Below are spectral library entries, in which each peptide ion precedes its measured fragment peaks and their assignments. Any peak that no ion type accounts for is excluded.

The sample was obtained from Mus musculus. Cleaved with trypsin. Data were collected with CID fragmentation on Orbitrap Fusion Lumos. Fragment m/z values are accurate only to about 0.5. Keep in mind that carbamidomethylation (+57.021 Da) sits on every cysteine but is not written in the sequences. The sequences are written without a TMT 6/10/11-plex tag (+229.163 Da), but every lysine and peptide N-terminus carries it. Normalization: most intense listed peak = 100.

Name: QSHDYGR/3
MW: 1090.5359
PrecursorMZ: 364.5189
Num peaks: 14
110.00 9 imm. H
232.11 10 y_2
291.63 46 b_3(2+)
324.17 15 y_5(2+)
349.18 95 b_4(2+)
358.47 58 precursor-H2O(3+)
395.13 56 y_3
396.11 9 y_3 isotope
430.71 4 b_5(2+)
445.23 33 b_2
446.22 4 b_2 isotope
459.25 5 b_6(2+)
510.21 100 y_4
511.19 17 y_4 isotope
P(correct): 0.99

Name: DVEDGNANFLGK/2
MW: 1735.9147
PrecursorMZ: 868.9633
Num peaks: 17
345.15 11 b_1
433.27 18 y_2
546.35 13 y_3
573.31 17 b_3
688.29 80 b_4
689.24 13 b_4 isotope
807.42 16 y_5
841.42 10 b_6-H2O
1032.47 10 y_8-NH3
1044.42 17 b_8
1049.57 100 y_8
1050.52 17 y_8 isotope
1164.55 15 y_9
1191.51 19 b_9
1293.59 15 y_10
1304.59 19 b_10
1392.74 14 y_11
P(correct): 0.99

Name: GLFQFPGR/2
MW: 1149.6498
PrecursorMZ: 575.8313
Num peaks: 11
312.12 16 y_3-NH3
329.19 10 y_3
376.25 100 y_6(2+)
519.31 13 a_3
547.23 18 b_3
567.00 54 precursor-H2O(2+)
675.43 39 b_4
751.41 17 y_6
822.44 47 b_5
823.44 12 b_5 isotope
976.42 14 b_7
P(correct): 0.95

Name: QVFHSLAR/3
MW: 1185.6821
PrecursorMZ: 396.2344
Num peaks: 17
120.02 6 imm. F
246.13 5 y_2
283.16 11 y_5-H2O(2+)
292.16 17 y_5(2+)
358.17 7 b_1
359.15 11 y_3
365.68 4 y_6(2+)
371.18 22 b_4(2+)
390.30 100 precursor-H2O(3+)
414.77 8 b_5(2+)
446.18 51 y_4
447.24 15 y_4 isotope
457.28 28 b_2
583.32 14 y_5
584.34 4 y_5 isotope
604.26 33 b_3
605.28 8 b_3 isotope
P(correct): 0.99

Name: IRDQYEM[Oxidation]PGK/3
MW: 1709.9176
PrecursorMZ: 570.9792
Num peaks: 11
307.74 3 b_3(2+)
485.13 4 y_6(2+)
517.84 7 b_6(2+)
530.31 7 y_3
531.21 2 y_3 isotope
549.73 100 y_7(2+)
565.02 2 precursor-H2O(3+)
591.35 4 b_7(2+)
677.36 2 y_4
742.30 4 b_4
743.33 1 b_4 isotope
P(correct): 0.99